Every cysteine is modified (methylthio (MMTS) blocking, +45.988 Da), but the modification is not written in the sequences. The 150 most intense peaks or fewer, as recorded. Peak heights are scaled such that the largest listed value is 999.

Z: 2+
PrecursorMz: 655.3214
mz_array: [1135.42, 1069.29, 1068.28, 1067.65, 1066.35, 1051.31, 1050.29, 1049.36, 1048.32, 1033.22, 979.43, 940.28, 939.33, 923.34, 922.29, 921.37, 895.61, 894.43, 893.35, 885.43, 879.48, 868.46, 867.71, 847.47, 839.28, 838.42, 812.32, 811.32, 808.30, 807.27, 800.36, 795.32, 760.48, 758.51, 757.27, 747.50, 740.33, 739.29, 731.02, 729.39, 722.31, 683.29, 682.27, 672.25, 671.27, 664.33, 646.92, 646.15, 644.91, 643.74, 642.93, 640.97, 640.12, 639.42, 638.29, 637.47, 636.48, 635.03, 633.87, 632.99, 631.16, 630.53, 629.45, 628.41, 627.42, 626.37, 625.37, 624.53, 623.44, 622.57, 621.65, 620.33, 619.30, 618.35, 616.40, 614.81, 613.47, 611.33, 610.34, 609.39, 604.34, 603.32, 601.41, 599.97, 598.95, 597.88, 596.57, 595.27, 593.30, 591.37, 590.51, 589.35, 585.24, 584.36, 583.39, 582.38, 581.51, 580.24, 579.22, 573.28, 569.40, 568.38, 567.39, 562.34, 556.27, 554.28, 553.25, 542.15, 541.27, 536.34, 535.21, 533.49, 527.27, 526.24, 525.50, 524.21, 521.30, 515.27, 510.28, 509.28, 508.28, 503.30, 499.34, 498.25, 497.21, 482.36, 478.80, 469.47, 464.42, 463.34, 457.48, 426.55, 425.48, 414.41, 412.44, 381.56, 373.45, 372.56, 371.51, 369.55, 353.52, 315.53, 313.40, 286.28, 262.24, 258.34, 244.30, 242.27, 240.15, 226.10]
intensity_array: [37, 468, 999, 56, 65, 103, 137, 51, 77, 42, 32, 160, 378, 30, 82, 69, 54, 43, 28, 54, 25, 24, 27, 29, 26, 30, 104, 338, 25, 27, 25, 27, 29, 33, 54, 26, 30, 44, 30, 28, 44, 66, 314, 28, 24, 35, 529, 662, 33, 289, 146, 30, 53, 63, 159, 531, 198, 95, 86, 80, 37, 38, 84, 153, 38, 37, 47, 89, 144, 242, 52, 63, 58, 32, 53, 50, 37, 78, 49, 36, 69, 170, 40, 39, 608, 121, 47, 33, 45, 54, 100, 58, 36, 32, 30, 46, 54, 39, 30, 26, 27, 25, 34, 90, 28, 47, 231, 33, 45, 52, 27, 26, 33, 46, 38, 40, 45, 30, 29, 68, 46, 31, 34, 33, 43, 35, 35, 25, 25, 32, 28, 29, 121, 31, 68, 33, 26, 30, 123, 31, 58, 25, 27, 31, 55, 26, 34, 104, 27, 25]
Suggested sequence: LKEQEEQYSR (secure)
Calculated monoisotopic mass: 1308.6310 Da
Error: -2.1 ppm
Cleavages seen: 9 of 9
Organism: Bemisia tabaci
Order not fixed by the main ion series: none
Peaks accounted for: 262.24 is y2, 553.25 is y4, 682.27 is y5, 811.32 is y6, 939.33 is y7, 1068.28 is y8, 598.95 is y9^2, 242.27 is b2, 499.34 is b4, 628.41 is b5, 757.27 is b6, 885.43 is b7, 1135.42 is b9, 922.29 is y7-NH3, 610.34 is b5-H2O, 739.29 is b6-H2O, 646.15 is prec-H2O^2, 554.28 is y4 13C, 629.45 is b5 13C, 683.29 is y5 13C, 812.32 is y6 13C, 923.34 is y7-NH3 13C, 940.28 is y7 13C, 1069.29 is y8 13C

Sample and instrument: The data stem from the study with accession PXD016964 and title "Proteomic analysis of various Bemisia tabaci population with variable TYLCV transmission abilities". The material is from Bemisia tabaci. Conditions of this sample: material: whole adult insects; medium: cotton seedlings. Peptides were produced with trypsin as the protease. The instrument in this experiment was LTQ Orbitrap Velos. Fragments were measured at unit resolution, so match them within 0.5 m/z.